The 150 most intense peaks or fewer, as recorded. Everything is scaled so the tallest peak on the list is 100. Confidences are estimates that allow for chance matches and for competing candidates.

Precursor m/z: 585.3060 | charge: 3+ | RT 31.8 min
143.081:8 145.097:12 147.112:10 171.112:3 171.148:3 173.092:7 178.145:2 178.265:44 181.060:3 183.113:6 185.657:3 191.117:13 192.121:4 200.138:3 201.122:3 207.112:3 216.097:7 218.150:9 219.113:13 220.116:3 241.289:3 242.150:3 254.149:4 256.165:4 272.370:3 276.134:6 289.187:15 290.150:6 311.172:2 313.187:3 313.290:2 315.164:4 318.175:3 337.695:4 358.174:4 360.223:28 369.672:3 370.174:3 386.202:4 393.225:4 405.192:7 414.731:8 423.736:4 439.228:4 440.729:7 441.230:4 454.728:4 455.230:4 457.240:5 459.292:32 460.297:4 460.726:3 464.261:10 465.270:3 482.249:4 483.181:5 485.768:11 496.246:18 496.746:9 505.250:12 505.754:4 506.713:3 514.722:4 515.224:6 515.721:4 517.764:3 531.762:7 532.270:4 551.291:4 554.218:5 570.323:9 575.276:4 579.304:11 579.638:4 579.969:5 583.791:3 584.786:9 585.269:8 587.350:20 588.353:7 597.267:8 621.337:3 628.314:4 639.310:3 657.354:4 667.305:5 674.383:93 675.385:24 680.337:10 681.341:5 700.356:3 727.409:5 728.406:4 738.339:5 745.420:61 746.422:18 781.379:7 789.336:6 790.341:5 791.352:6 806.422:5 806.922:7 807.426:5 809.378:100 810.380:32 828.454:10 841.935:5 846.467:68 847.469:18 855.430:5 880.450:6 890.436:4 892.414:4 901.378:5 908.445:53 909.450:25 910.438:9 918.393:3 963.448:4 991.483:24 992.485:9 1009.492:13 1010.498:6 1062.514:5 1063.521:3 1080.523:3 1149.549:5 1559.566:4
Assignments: 147.112 y1 | 218.150 y2 | 289.187 y3 | 145.097 y3²⁺ | 360.223 y4 | 459.292 y5 | 587.350 y6 | 674.383 y7 | 337.695 y7²⁺ | 745.420 y8 | 846.467 y9 | 423.736 y9²⁺ | 806.422 y16²⁺ | 841.935 y17²⁺ | 143.081 b2 | 256.165 b3 | 464.261 b5 | 551.291 b6 | 680.337 b7 | 809.378 b8 | 405.192 b8²⁺ | 908.445 b9 | 454.728 b9²⁺ | 1009.492 b10 | 505.250 b10²⁺ | 1080.523 b11 | 200.138 y2-H2O | 201.122 y2-NH3 | 570.323 y6-NH3 | 657.354 y7-NH3 | 727.409 y8-H2O | 828.454 y9-H2O | 414.731 y9-H2O²⁺ | 890.436 b9-H2O | 991.483 b10-H2O | 496.246 b10-H2O²⁺ | 1062.514 b11-H2O | 531.762 b11-H2O²⁺ | 1149.549 b12-H2O | 575.276 b12-H2O²⁺ | 639.310 b13-H2O²⁺ | 781.379 a8 | 880.450 a9 | 579.304 prec-H2O³⁺ | 171.112 int(VA) | 173.092 int(TA) | 216.097 int(SQ) | 242.150 int(VAA) | 313.187 int(VAAA) | 315.164 int(SQV) | 386.202 int(ASQV) | 393.225 int(ALAH) | 483.181 int(HSEE) | 455.230 b9²⁺ isotope | 460.297 y5 isotope | 496.746 b10-H2O²⁺ isotope | 505.754 b10²⁺ isotope | 579.638 prec-H2O³⁺ isotope | 579.969 prec-H2O³⁺ 2nd isotope | 588.353 y6 isotope | 675.385 y7 isotope | 681.341 b7 isotope | 728.406 y8-H2O isotope | 746.422 y8 isotope | 806.922 y16²⁺ isotope | 807.426 y16²⁺ 2nd isotope | 810.380 b8 isotope | 847.469 y9 isotope | 909.450 b9 isotope | 992.485 b10-H2O isotope | 1010.498 b10 isotope | 1063.521 b11-H2O isotope
Match: AALAHSEEVTASQVAAAK
Probability: 99%
Alternative assignments: nothing close
Bond coverage: 16 of 17 | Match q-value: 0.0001 | Protein match: Plectin (PLEC, A0A8I5N612) | Order taken from the database: A4-H5

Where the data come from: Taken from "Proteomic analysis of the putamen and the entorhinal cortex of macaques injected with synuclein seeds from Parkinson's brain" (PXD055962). Sample conditions: organism: Papio (baboon). Protease for the digest: trypsin. Fragmentation by HCD; spectra measured on Orbitrap Fusion Lumos.